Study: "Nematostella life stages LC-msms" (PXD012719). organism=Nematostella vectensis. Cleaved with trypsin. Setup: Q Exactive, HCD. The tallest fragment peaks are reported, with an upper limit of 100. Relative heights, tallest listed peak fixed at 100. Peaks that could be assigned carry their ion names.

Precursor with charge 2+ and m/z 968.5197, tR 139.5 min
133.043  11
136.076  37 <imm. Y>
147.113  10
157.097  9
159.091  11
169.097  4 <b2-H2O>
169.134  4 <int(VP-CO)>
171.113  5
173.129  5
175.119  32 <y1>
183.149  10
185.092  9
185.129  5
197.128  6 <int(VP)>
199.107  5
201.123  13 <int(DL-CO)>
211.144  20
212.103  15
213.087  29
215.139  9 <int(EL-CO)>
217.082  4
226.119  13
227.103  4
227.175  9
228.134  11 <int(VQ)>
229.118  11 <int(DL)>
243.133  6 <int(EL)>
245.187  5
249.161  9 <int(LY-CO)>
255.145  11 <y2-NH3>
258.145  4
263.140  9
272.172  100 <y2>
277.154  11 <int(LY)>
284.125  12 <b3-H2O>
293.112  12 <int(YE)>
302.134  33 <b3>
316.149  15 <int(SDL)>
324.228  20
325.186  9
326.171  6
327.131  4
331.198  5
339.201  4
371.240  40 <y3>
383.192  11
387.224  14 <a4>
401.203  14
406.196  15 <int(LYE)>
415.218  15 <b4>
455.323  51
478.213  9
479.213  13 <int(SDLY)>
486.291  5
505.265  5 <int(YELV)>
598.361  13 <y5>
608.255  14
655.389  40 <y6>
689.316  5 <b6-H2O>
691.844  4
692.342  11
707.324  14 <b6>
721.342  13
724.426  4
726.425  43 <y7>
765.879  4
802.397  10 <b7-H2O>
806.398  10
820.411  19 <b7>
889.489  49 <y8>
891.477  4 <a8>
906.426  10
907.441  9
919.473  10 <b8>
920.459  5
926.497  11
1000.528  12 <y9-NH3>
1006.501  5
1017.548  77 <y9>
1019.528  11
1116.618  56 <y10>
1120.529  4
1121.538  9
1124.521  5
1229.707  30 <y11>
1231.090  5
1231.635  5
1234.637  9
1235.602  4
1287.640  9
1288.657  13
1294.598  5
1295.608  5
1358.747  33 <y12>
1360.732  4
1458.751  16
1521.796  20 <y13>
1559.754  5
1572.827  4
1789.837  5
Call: VSDLYELVQYAGNIVPR (0.90)
Mods: none | Formula: C88H138N22O27 | Monoisotopic mass: 1935.0102 Da | Mass error: +7.6 ppm | Bond coverage: 13 of 16 | Source protein: Vacuolar protein sorting-associated protein 35 (NEMVEDRAFT_v1g161846, A7RRD4) | Protein positions: 62-78 | Organism: Nematostella vectensis | Neutral mass: 1935.025 Da